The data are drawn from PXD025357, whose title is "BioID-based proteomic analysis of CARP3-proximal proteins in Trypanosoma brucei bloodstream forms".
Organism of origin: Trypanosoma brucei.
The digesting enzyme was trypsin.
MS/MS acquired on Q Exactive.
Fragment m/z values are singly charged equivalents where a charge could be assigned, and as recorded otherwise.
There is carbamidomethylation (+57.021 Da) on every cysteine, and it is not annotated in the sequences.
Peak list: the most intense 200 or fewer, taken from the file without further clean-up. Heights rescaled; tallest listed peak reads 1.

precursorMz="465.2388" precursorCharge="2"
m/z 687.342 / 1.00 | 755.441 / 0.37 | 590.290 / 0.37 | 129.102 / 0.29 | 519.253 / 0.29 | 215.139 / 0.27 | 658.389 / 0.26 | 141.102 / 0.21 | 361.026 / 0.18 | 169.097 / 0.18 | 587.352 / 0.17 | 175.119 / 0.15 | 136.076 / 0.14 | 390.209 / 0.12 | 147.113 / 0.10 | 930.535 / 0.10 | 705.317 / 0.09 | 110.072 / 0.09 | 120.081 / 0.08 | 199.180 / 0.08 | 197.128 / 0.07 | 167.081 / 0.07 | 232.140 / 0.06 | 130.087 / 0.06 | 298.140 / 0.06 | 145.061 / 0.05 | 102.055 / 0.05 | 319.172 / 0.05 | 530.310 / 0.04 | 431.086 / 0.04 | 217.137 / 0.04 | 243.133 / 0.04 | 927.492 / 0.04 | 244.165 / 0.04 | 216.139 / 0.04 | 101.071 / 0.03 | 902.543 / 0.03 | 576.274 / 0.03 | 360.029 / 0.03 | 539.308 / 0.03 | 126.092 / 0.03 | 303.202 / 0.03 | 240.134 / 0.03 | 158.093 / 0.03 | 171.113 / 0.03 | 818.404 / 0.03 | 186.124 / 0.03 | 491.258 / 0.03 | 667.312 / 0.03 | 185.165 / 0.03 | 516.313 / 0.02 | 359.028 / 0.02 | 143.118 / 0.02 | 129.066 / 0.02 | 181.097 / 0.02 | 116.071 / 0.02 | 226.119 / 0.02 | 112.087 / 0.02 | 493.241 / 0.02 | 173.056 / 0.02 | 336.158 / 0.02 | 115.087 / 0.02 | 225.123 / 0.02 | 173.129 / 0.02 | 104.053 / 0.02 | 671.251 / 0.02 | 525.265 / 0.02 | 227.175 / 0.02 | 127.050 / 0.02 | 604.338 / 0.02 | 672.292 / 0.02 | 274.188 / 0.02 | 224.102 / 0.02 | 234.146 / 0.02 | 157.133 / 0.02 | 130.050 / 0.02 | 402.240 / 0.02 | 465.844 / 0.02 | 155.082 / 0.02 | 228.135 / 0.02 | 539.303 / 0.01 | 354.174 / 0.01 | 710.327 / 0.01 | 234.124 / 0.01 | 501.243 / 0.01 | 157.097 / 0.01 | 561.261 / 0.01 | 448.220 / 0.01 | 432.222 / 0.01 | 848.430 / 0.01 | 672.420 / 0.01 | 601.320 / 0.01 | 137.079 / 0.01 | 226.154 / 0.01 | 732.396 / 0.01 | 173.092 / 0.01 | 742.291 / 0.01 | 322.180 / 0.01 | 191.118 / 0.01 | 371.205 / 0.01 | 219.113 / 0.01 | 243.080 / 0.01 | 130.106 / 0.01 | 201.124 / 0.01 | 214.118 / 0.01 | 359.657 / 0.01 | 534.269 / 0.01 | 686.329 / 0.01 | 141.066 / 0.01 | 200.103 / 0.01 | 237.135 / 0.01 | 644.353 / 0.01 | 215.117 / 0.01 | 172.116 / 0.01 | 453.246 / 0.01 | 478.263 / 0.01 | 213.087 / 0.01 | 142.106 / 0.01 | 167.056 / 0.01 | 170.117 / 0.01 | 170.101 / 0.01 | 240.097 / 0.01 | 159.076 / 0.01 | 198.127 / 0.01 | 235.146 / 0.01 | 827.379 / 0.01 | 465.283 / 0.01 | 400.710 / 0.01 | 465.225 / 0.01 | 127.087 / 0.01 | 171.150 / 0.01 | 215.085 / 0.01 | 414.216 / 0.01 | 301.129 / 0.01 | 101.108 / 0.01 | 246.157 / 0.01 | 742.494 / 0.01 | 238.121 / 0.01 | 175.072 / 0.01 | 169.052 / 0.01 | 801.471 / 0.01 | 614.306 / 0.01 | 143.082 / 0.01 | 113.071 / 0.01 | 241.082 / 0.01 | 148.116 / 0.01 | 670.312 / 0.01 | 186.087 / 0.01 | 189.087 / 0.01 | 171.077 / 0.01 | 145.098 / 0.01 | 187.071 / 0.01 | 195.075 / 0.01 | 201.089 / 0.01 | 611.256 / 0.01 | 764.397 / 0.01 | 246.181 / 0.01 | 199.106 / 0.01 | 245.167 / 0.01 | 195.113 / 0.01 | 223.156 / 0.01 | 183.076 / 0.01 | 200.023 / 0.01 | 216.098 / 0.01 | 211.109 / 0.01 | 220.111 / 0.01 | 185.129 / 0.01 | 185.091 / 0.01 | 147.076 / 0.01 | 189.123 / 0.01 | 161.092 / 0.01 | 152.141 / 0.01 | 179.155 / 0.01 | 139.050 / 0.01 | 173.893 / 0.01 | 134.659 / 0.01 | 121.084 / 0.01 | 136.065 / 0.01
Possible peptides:
1. ELPAEASGR (almost certain, 99%)
Modified residues: none | Formula: C38H64N12O15 | Monoisotopic mass: 928.4614 Da | Precursor error: +1.8 ppm | Share of listed intensity explained: 37% | Cleavages seen: 7 of 8 | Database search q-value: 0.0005 | Source protein: Mu-adaptin 1, putative (Tb07.13M20.120, Q57YC8) | Precursor neutral mass: 928.463 Da | Residues whose order the peaks leave open: E1-L2
Assignments: 175.119 y1, 232.140 y2, 319.172 y3, 390.209 y4, 519.253 y5, 590.290 y6, 687.342 y7, 243.133 b2, 158.093 y1-NH3, 501.243 y5-H2O, 670.312 y7-NH3, 225.123 b2-H2O, 322.180 b3-H2O, 102.055 a1, 215.139 a2, 216.098 internal ASG, 298.140 internal PAE, 112.087 Imm-R-NH3